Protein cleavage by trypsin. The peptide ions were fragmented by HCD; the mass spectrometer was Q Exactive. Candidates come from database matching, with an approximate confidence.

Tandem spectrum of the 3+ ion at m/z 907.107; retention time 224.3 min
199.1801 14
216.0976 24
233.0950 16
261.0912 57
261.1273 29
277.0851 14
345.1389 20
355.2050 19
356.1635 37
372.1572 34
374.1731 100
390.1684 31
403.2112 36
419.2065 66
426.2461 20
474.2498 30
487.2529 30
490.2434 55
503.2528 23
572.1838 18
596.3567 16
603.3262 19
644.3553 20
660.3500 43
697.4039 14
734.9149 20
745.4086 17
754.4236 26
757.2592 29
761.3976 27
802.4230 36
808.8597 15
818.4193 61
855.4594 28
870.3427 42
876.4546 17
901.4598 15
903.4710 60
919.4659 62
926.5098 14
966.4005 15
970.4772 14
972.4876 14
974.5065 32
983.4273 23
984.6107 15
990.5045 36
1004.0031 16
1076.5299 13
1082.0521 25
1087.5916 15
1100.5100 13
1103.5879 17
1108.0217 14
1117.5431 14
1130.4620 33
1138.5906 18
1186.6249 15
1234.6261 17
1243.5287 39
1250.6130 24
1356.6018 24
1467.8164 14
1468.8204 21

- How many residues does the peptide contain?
  It has 25 residues.

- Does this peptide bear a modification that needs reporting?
  Yes. To report: oxidation on M14 and oxidation on M24.

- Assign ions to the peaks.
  [(216.0976, "GTG internal"), (233.0950, "a2"), (261.0912, "b2"), (261.1273, "IM(+15.99) internal"), (356.1635, "b3-H2O"), (374.1731, "b3"), (419.2065, "y3"), (426.2461, "y4-CH4SO"), (487.2529, "b4"), (490.2434, "y4"), (572.1838, "PDDED internal"), (603.3262, "y5"), (660.3500, "y6"), (697.4039, "y7-CH4SO"), (754.4236, "y8-CH4SO"), (761.3976, "y7"), (818.4193, "y8"), (901.4598, "y9-H2O"), (919.4659, "y9"), (926.5098, "y10-CH4SO"), (972.4876, "y10-H2O"), (990.5045, "y10"), (1103.5879, "y11"), (1108.0217, "y21-H2O++"), (1186.6249, "y12-CH4SO"), (1243.5287, "b11"), (1250.6130, "y12"), (1356.6018, "b12")]

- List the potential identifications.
  EMLLPDDEDANIIM(+15.99)LATGTGIAPM(+15.99)R (highly likely, 95%)